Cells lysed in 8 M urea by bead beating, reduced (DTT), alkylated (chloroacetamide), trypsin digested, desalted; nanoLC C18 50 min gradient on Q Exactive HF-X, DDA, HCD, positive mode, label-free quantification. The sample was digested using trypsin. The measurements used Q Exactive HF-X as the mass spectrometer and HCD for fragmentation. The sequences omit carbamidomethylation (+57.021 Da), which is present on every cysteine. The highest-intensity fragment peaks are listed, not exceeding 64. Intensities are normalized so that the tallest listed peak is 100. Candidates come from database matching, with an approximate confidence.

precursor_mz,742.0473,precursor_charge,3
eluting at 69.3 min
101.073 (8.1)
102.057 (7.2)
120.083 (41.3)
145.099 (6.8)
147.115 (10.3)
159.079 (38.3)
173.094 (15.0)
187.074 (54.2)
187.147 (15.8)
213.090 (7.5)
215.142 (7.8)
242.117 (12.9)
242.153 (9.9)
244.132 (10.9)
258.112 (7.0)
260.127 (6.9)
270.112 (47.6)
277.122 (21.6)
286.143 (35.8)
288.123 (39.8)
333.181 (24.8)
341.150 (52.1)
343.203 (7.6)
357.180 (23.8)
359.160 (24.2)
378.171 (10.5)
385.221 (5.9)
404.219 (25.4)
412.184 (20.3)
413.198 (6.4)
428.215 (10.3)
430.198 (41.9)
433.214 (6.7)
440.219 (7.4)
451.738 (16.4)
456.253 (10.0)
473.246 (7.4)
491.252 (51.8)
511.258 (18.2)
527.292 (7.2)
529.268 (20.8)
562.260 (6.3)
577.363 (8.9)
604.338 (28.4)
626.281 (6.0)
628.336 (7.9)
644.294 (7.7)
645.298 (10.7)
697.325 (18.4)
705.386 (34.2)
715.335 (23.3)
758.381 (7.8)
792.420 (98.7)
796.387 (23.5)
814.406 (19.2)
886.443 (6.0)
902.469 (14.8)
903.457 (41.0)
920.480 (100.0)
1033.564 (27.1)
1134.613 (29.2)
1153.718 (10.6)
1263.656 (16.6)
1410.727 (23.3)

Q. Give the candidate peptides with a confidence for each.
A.
1) DATAAVDAVFETIQSTLSAGEK (confidence 0.99)

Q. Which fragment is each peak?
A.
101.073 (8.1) immonium Q
102.057 (7.2) immonium E
120.083 (41.3) immonium F
145.099 (6.8) internal AT-CO
147.115 (10.3) y1
159.079 (38.3) a2
173.094 (15.0) internal AT
187.074 (54.2) b2
187.147 (15.8) internal TI-CO
213.090 (7.5) unassigned
215.142 (7.8) internal TI
242.117 (12.9) unassigned
242.153 (9.9) internal IQ
244.132 (10.9) internal ATA
258.112 (7.0) internal AGE
260.127 (6.9) a3
270.112 (47.6) b3-H2O
277.122 (21.6) internal FE
286.143 (35.8) internal AVD
288.123 (39.8) b3
333.181 (24.8) y3
341.150 (52.1) b4-H2O
343.203 (7.6) internal TIQ
357.180 (23.8) internal AAVD
359.160 (24.2) b4
378.171 (10.5) internal FET
385.221 (5.9) unassigned
404.219 (25.4) y4
412.184 (20.3) b5-H2O
413.198 (6.4) unassigned
428.215 (10.3) unassigned
430.198 (41.9) b5
433.214 (6.7) internal DAVF
440.219 (7.4) unassigned
451.738 (16.4) y9-H2O(2+)
456.253 (10.0) unassigned
473.246 (7.4) y5-H2O
491.252 (51.8) y5
511.258 (18.2) b6-H2O
527.292 (7.2) unassigned
529.268 (20.8) b6
562.260 (6.3) unassigned
577.363 (8.9) unassigned
604.338 (28.4) y6
626.281 (6.0) b7-H2O
628.336 (7.9) unassigned
644.294 (7.7) b7
645.298 (10.7) unassigned
697.325 (18.4) b8-H2O
705.386 (34.2) y7
715.335 (23.3) b8
758.381 (7.8) unassigned
792.420 (98.7) y8
796.387 (23.5) b9-H2O
814.406 (19.2) b9
886.443 (6.0) unassigned
902.469 (14.8) y9-H2O
903.457 (41.0) y9-NH3
920.480 (100.0) y9
1033.564 (27.1) y10
1134.613 (29.2) y11
1153.718 (10.6) unassigned
1263.656 (16.6) y12
1410.727 (23.3) y13